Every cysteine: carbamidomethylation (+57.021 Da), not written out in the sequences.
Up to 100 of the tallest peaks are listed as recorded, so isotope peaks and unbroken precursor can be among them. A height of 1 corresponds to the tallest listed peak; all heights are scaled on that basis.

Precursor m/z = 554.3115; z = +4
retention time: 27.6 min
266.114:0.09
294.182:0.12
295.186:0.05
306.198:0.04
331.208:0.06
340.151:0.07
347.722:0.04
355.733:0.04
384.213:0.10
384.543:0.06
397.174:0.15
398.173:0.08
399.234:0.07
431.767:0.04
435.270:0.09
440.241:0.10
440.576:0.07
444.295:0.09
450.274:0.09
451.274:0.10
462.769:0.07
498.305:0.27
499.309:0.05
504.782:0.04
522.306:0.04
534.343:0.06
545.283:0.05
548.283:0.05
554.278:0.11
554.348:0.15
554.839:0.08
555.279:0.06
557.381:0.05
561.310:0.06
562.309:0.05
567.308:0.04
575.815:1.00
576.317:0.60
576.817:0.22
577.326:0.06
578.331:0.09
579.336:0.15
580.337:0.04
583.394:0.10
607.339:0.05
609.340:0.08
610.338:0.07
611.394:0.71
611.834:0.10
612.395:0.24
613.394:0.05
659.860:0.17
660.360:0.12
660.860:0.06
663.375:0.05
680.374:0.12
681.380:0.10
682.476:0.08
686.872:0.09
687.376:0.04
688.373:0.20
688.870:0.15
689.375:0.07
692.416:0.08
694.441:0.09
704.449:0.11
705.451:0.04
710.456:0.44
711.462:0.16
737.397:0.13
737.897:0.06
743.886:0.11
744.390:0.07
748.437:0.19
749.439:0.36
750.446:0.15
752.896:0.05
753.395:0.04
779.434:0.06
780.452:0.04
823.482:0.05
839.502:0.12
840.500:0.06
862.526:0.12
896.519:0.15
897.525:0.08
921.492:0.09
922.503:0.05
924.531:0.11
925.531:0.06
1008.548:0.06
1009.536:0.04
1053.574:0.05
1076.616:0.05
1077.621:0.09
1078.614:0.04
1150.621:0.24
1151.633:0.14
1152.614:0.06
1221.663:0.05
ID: RLEVLVEGPAPETEHLLVGR (prob. 0.99)
Modified residues: none; Precursor mass error: +0.0 ppm; Bonds covered: 15 of 19; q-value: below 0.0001; Source protein: Ribosomal protein uS12 methylthiotransferase RimO (rimO, Q1DC90)
Fragment matches:
575.815: y10^2
611.394: b5
576.317: y10^2 M+1
710.456: b6
498.305: b4
1150.621: y10
612.395: b5 M+1
576.817: y10^2 M+2
688.373: y13^2
659.860: y12^2
711.462: b6 M+1
896.519: b8
688.870: y13^2 M+1
1151.633: y10 M+1
839.502: b7
660.360: y12^2 M+1
924.531: y8
743.886: y14-H2O^2
384.213: y10^3
583.394: a5
440.241: y12^3
444.295: y4
694.441: y6
897.525: b8 M+1
689.375: y13^2 M+2
399.234: b3
440.576: y12^3 M+1
462.769: y8^2
744.390: y14-H2O^2 M+1
840.500: b7 M+1
660.860: y12^2 M+2
331.208: y3
925.531: y8 M+1
557.381: y5
823.482: y7
499.309: b4 M+1
1053.574: y9
752.896: y14^2
1221.663: y11
613.394: b5 M+2
753.395: y14^2 M+1
306.198: b5^2
347.722: y6^2
355.733: b6^2
567.308: y10-NH3^2
Likely also present: WTASHPSIVASSLFR (3+, m/z 553.63): y3 435.270, y4 522.306, y5 609.340, y6 680.374, y10 1076.616

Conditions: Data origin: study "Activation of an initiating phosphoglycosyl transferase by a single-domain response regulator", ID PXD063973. Sampled organism(s): Myxococcus xanthus DK 1622. Experimental condition: strain: DK1622 background; material: cells. Peptides were produced with trypsin as the protease. The peptide ions were fragmented by HCD; the mass spectrometer was Orbitrap Exploris 480.